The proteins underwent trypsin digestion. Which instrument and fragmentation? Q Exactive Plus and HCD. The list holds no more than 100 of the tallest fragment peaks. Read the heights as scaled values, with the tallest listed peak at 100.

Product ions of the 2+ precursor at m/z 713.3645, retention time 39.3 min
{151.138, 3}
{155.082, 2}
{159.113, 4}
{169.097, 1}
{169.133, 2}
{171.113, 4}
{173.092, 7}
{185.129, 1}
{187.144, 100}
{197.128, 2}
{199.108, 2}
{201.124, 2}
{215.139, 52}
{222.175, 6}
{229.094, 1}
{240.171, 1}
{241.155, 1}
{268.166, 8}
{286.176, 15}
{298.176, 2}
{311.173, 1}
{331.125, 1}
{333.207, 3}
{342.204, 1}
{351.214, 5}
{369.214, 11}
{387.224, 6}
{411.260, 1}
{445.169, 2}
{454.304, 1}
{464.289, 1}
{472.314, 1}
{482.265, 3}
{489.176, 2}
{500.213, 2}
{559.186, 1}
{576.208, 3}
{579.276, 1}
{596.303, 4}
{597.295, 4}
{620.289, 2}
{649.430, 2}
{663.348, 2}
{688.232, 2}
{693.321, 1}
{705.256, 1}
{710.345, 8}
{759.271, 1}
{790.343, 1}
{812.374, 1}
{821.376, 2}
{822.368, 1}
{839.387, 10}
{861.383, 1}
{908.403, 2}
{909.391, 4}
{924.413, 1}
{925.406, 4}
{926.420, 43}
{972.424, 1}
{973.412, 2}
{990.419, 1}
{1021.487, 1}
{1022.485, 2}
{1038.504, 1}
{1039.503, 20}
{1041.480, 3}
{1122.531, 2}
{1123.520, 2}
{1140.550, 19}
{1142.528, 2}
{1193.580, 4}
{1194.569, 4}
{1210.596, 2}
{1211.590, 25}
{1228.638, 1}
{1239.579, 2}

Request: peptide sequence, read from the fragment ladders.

Precursor (2+) at m/z 713.3645: neutral mass 1424.714 Da.

The y-ion series, read from the C-terminus, with a start of 19.018 (water plus a proton):
y1 151.138: +132.120 = K(+4.03)
y2 222.175: +71.037 = A
y? 596.303: +374.128 = a gap of unknown composition
y? 710.345: +114.042 = N
y? 839.387: +129.042 = E
y? 926.420: +87.033 = S
y? 1039.503: +113.083 = L/I
y? 1140.550: +101.047 = T
y? 1211.590: +71.040 = A
From the last y ion to the intact peptide (MH+): 214.13 = perhaps L/I + T (order unknown)

With a proton (1.007) as the starting point, the b ladder from the N-terminus reads:
b2 215.139: +214.132 = perhaps L/I + T (order unknown)
b3 286.176: +71.037 = A
b4 387.224: +101.048 = T

Together the steps give [214.132 Da]ATLSEN[374.128 Da]AK[Label:2H(4)], with each open stretch written as its mass. Mass does not tell L from I, so L stands for either.

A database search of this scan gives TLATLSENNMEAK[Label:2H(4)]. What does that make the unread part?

TL accounts for the 214.132 gap (calc. 214.132).
NME accounts for the 374.128 gap (calc. 374.126).
The peptide's calculated mass is 1424.712 Da.

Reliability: 99%
Fragment assignments:
ion	m/z
y1	151.14
internal AT-H2O	155.08
internal AT	173.09
internal LA	185.13
a2	187.14
b2-H2O	197.13
internal LS	201.12
b2	215.14
y2	222.18
internal NN	229.09
b3-H2O	268.17
b3	286.18
internal SEN	331.13
y3-H2O	333.21
b4-H2O	369.21
b4	387.22
internal SENN	445.17
internal ENNM	489.18
y5-NH3	579.28
y5	596.30
y11-H2O++	597.30
y6-NH3	693.32
y6	710.35
y7-H2O	821.38
y7-NH3	822.37
y7	839.39
y8-H2O	908.40
y8-NH3	909.39
y8	926.42
y9-H2O	1021.49
y9-NH3	1022.49
y9	1039.50
y10-H2O	1122.53
y10-NH3	1123.52
y10	1140.55
y11-H2O	1193.58
y11-NH3	1194.57
y11	1211.59